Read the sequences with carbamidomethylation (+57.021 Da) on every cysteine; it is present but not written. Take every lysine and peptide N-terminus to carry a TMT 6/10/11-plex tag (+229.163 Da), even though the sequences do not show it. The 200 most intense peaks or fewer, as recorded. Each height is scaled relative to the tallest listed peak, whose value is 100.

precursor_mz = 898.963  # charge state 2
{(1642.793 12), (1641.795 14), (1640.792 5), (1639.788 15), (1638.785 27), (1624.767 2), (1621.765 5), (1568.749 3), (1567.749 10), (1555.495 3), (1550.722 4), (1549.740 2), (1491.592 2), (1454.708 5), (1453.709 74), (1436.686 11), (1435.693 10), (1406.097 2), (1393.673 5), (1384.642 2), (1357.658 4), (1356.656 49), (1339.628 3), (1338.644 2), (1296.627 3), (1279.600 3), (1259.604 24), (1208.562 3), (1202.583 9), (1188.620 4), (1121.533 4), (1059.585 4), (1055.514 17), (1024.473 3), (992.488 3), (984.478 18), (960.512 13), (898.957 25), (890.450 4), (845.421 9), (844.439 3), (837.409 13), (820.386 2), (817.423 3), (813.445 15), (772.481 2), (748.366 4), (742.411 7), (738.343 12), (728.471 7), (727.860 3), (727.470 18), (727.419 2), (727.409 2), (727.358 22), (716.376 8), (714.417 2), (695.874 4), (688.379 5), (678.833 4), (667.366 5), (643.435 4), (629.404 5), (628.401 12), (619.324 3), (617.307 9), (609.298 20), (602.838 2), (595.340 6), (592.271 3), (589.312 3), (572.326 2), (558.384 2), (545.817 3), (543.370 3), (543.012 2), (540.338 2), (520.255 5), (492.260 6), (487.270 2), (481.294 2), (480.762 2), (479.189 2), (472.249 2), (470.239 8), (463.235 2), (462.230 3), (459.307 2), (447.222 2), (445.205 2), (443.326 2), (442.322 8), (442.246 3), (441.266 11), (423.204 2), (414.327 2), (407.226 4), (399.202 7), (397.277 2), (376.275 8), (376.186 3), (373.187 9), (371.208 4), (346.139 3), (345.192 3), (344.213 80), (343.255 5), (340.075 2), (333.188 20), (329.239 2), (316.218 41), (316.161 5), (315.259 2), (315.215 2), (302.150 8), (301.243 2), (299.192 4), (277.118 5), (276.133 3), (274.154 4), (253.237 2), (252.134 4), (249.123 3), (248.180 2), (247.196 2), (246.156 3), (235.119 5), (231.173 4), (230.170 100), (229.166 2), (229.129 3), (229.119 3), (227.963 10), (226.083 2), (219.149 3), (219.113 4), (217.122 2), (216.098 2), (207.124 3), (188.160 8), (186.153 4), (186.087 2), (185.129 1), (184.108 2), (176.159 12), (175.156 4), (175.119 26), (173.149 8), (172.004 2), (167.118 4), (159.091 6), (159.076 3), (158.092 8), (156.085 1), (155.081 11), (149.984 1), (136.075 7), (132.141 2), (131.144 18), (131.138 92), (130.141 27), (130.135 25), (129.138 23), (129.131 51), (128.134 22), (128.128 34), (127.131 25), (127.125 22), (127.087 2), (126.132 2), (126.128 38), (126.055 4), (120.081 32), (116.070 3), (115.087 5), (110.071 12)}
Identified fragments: y1+ (175.119) | y2+ (246.156) | y3+ (333.188) | y4+ (462.230) | y5+ (609.298) | y6+ (738.343) | y7+ (837.409) | y8+ (984.478) | y9+ (1055.514) | y10+ (1202.583) | y11+ (1259.604) | y12+ (1356.656) | y12++ (678.833) | y13+ (1453.709) | y13++ (727.358) | b1+ (344.213) | b2+ (441.266) | b4+ (595.340) | b5+ (742.411) | b6+ (813.445) | b7+ (960.512) | b8+ (1059.585) | b9+ (1188.620) | y1-NH3+ (158.092) | y2-NH3+ (229.129) | y3-NH3+ (316.161) | y4-NH3+ (445.205) | y5-NH3+ (592.271) | y7-NH3+ (820.386) | y12-H2O+ (1338.644) | y12-NH3+ (1339.628) | y13-H2O+ (1435.693) | y13-NH3+ (1436.686) | a1+ (316.218) | a5+ (714.417) | prec-NH3++ (890.450) | prec++ (898.957) | int(PG-CO) (127.087) | int(PG) (155.081) | int(SA) (159.076) | int(FA) (219.113) | int(VE) (229.119) | int(EF-CO) (249.123) | int(PPG) (252.134) | int(GFA) (276.133) | int(EF) (277.118) | int(PGF) (302.150) | int(PGFA) (373.187) | int(FVE) (376.186) | int(PPGF) (399.202) | int(GFAF) (423.204) | int(AFVE) (447.222) | int(PPGFA) (470.239) | int(PGFAF) (520.255) | int(PPGFAF) (617.307) | int(PGFAFV) (619.324) | imm. F (120.081) | intact tag (230.170) | reporter (126.128) | reporter (126.132) | reporter (127.125) | reporter (127.131) | reporter (128.128) | reporter (128.134) | reporter (129.131) | reporter (129.138) | reporter (130.135) | reporter (130.141) | reporter (131.138) | reporter (131.144) | reporter iso1 (132.141) | int(PG) iso1 (156.085) | intact tag iso1 (231.173) | y4+ iso1 (463.235) | y12+ iso1 (1357.658) | y13+ iso1 (1454.708)
Call: NPPGFAFVEFESAR
ID confidence: confident
PTMs: only the fixed ones; Chemical formula: C81[13C]4H122N19[15N]O23; Calculated monoisotopic mass: 1795.9096 Da; Backbone bonds with an ion: 13 of 13; Species: Drosophila melanogaster; Stretches of unproven order: none

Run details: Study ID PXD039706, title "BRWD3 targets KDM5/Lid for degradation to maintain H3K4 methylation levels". Species of origin: Drosophila melanogaster. Sample details: material: embryos; time: 18-24 h after egg laying; extract: anti-HA immunoprecipitation; mixed conditions: BRWD3-HA IP and Oregon-R control IP, 3 replicates each. The digest was prepared with trypsin. Precursors were fragmented using HCD; instrument: Orbitrap Fusion.